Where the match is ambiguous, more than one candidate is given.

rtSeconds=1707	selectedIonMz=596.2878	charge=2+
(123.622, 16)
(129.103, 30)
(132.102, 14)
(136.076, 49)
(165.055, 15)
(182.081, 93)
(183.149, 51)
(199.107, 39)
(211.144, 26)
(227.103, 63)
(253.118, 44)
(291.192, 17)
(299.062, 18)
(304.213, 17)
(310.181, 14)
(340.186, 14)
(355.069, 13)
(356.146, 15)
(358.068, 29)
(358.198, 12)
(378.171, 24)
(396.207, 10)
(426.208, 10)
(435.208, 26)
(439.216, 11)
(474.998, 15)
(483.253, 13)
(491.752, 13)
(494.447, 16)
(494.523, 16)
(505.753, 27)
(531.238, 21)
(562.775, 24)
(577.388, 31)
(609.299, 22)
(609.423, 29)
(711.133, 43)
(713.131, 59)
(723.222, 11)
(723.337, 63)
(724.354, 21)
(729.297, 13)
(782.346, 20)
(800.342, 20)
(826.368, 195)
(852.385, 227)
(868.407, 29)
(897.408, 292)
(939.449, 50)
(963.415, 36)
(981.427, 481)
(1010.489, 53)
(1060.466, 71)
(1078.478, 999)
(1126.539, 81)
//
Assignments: 182.081 (y(1) +Y), 253.118 (y(2) +A), 609.299 (y(5) +REA), 723.337 (y(6) +N), 852.385 (y(7) +E), 981.427 (y(8) +E), 1078.478 (y(9) +P), 211.144 (b(2) +LP), 340.186 (b(3) +E), 868.407 (b(7)), 939.449 (b(8) +A), 1010.489 (b(9) +A), 505.753 (b(9)++), 963.415 (y(8)-H2O), 1060.466 (y(9)-H2O), 183.149 (a(2)), 199.107 (PE-CO internal), 227.103 (PE internal), 356.146 (PEE internal), 136.076 (immonium Y)
Leading candidate: LPEENREAAY (prob. 99%)
Chemical formula: C51H78N14O19
Monoisotopic mass: 1190.5568 Da
Intensity explained: 67%
Bonds covered: 8 of 9
Protein match: Double-strand-break repair protein rad21 homolog (RAD21, O60216)
Observed mass: 1190.561 Da
Residues whose order the peaks leave open: R6-E7

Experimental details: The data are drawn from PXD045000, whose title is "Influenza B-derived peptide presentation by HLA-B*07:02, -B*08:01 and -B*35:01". Sample organism: Homo sapiens. Sample conditions: strain: C1R.B*35:01; material: B-lymphoblastoid cells; genotype: transfected with HLA-B*35:01; treatment: uninfected; extract: HLA class I peptides immunopurified with W6/32 antibody; fraction: pool 9. Data were acquired on peptides that had not been treated with a protease. Spectra from Q Exactive.